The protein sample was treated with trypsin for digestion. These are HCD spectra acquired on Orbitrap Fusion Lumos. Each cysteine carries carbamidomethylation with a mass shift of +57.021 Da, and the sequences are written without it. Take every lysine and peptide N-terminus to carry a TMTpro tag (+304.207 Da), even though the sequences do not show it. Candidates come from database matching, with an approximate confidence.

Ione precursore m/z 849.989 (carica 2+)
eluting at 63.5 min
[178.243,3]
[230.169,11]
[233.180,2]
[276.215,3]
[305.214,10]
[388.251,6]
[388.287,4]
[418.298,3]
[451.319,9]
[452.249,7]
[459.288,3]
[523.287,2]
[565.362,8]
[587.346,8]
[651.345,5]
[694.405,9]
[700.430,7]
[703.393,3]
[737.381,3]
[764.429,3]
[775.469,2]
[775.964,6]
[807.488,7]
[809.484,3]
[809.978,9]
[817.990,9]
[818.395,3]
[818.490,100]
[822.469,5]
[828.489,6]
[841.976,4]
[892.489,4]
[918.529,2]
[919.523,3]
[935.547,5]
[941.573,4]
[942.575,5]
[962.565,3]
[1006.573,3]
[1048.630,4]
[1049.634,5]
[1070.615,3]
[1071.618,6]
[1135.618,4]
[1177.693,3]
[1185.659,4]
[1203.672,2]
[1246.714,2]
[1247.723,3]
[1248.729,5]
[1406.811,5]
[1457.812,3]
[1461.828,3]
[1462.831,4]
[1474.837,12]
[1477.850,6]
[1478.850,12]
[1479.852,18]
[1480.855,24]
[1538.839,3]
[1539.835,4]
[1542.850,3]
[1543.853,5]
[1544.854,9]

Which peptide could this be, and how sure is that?
M[Oxidation]AQLQLENK
How sure: 0.99
Not ruled out: -

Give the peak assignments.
{"305.214": "cleaved tag", "451.319": "y1", "817.990": "p-CH4SO++", "694.405": "y3", "587.346": "b3-CH4SO", "565.362": "y2", "700.430": "b4-CH4SO", "807.488": "y4", "452.249": "b1", "828.489": "b5-CH4SO", "651.345": "b3", "1049.634": "y6 isotope", "935.547": "y5", "942.575": "b6-CH4SO isotope", "892.489": "b5", "941.573": "b6-CH4SO", "1048.630": "y6", "764.429": "b4", "459.288": "b2-CH4SO", "1247.723": "y8", "1070.615": "b7-CH4SO", "918.529": "y5-NH3", "523.287": "b2"}

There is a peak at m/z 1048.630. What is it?
The ion y6 accounts for m/z 1048.630: the last 6 residues (LQLENK), charge 1+.

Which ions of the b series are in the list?
b1, b2, b3, b4 and b5.